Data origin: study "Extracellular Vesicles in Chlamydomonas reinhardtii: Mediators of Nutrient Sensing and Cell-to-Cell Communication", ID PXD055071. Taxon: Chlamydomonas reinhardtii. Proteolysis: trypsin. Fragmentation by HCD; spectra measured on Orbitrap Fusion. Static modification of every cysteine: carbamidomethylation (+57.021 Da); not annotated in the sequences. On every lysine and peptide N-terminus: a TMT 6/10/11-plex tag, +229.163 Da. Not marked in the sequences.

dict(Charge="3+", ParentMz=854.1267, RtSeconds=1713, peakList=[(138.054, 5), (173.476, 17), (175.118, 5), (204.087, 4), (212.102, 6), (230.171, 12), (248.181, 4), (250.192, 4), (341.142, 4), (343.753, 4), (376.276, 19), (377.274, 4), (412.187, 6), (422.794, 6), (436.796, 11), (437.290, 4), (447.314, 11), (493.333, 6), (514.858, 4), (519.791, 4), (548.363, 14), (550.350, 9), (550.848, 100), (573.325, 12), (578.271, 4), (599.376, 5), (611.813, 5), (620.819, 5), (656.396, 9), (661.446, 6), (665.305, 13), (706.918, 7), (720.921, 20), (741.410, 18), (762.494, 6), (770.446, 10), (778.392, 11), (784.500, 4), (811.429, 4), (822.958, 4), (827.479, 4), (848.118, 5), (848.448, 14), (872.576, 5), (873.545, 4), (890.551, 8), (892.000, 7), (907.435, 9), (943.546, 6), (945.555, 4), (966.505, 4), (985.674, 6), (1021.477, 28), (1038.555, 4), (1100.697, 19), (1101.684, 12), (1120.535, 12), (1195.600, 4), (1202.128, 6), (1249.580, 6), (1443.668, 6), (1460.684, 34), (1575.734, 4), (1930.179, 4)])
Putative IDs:
  KVWLDPNEVNEISMANSR: almost certain
Molecular formula: C106[13C]8H184N28[15N]2O34S; Calculated monoisotopic mass: 2559.3521 Da; Share of listed intensity explained: 61%; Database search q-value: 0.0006; From protein: Ribosomal protein L19 (CHLRE_02g075700v5, A8IA18); Protein positions: 21-38; Organism: Chlamydomonas reinhardtii; Measured neutral mass: 2559.358 Da; Residues the ladder does not order: K1-V2, M14-S17
Assigned peaks:
  175.12 y1
  212.10 int. PN
  230.17 whole tag
  343.75 b2(2+)
  436.80 b3(2+)
  493.33 b4(2+)
  550.85 b5(2+)
  578.27 y5
  599.38 b6(2+)
  656.40 b7(2+)
  665.31 y6
  720.92 b8(2+)
  770.45 b9(2+)
  778.39 y7
  827.48 b10(2+)
  848.12 parent-H2O(3+)
  848.45 parent-NH3(3+)
  872.58 b3
  892.00 b11(2+)
  907.44 y8
  985.67 b4
  1021.48 y9
  1100.70 b5
  1120.54 y10
  1249.58 y11
  1443.67 y13-NH3
  1460.68 y13
  1575.73 y14